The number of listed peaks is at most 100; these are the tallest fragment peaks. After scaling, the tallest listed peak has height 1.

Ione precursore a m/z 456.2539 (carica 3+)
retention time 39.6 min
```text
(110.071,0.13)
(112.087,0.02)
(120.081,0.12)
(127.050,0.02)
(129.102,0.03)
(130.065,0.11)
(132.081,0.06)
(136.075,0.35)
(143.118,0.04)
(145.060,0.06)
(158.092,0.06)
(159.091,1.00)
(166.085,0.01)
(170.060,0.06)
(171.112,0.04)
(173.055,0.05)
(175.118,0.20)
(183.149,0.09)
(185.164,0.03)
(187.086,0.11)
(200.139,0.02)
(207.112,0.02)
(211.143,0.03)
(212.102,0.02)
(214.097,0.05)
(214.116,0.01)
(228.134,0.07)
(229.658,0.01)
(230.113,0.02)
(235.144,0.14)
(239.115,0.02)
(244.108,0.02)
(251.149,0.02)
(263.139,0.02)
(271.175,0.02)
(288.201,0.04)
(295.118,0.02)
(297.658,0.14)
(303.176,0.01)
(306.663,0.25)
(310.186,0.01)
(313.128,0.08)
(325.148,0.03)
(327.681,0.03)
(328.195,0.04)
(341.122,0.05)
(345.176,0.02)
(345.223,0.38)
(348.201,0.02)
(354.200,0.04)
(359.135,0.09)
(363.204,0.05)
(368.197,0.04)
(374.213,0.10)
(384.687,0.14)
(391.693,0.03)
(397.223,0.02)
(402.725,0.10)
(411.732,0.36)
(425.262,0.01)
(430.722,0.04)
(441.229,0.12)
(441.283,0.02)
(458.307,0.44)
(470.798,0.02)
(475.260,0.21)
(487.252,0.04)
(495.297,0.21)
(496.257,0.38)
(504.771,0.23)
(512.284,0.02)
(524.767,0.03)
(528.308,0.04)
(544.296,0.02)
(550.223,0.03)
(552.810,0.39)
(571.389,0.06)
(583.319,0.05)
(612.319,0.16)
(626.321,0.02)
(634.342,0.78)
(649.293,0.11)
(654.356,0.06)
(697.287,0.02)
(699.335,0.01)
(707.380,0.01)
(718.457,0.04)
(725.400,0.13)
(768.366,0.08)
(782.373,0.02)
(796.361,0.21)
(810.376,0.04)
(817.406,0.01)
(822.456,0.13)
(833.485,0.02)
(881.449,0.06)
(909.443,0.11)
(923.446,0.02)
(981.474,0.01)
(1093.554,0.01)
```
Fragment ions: 175.12 (y1+ +R) | 288.20 (y2+ +L) | 345.22 (y3+ +G) | 458.31 (y4+ +L) | 229.66 (y4++) | 571.39 (y5+ +L) | 718.46 (y6+ +F) | 833.49 (y7+ +D) | 495.30 (y8++ +R) | 552.81 (y9++ +D) | 634.34 (y10++ +Y) | 263.14 (b2+ +VY) | 649.29 (b5+ +DRD) | 325.15 (b5++) | 796.36 (b6+ +F) | 909.44 (b7+ +L) | 158.09 (y1-NH3+) | 271.18 (y2-NH3+) | 328.20 (y3-NH3+) | 441.28 (y4-NH3+) | 544.30 (y9-NH3++) | 235.14 (a2+) | 768.37 (a6+) | 881.45 (a7+) | 550.22 (int YDRD) | 112.09 (imm(R-NH3)) | 120.08 (imm(F)) | 136.08 (imm(Y))
Ranking:
- VYDRDFLLGLR (firm)
Modified residues: none
Molecular formula: C63H99N17O17
Monoisotopic mass: 1365.7405 Da
Precursor error: -0.4 ppm
Matched intensity: 42%
Precursor neutral mass: 1365.740 Da
Order not fixed by the main ion series: none
Probably mixed in: DGWWPLHTAAGR (3+), giving 173.06 (b2+) | 303.18 (y3+) | 359.14 (b3+) | 374.21 (y4+) | 475.26 (y5+) | 612.32 (y6+) | 725.40 (y7+) | 822.46 (y8+)

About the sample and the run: The sample: material: salivary glands (mature females); extract: soluble protein, trypsin digest. Proteins were subjected to digestion with trypsin. Instrument = Q Exactive Plus.